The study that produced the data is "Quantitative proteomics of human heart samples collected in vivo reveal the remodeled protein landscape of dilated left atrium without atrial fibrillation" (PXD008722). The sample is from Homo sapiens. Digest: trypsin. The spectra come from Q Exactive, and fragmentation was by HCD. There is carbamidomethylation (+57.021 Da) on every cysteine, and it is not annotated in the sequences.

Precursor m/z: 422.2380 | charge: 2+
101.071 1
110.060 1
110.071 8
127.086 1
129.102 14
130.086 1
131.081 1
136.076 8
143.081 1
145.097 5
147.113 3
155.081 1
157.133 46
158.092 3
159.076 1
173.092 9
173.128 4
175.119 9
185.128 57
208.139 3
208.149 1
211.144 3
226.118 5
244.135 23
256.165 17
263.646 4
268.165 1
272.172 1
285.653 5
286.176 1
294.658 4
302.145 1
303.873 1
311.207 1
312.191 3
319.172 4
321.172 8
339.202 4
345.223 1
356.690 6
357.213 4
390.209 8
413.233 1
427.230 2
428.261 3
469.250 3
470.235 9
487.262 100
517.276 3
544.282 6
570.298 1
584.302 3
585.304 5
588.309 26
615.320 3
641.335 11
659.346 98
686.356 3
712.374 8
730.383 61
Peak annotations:
175.119	y1
319.172	y3
390.209	y4
487.262	y5
244.135	y5++
588.309	y6
294.658	y6++
659.346	y7
730.383	y8
185.128	b2
256.165	b3
357.213	b4
158.092	y1-NH3
302.145	y3-NH3
469.250	y5-H2O
470.235	y5-NH3
570.298	y6-H2O
285.653	y6-H2O++
641.335	y7-H2O
321.172	y7-H2O++
712.374	y8-H2O
356.690	y8-H2O++
339.202	b4-H2O
157.133	a2
413.233	precursor-H2O++
143.081	int. AA
145.097	int. AT-CO
155.081	int. AT-H2O
173.092	int. AT
226.118	int. PAG
Peptide: IAATPAGSR
Reliability: high
Mods: none; Formula: C35H62N12O12; Calculated mass: 842.4610 Da; Backbone bonds with an ion: 7 of 8; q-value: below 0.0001; Protein: Protein TANC1 (TANC1, Q9C0D5); Position in protein: 1570-1578; Observed mass: 842.461 Da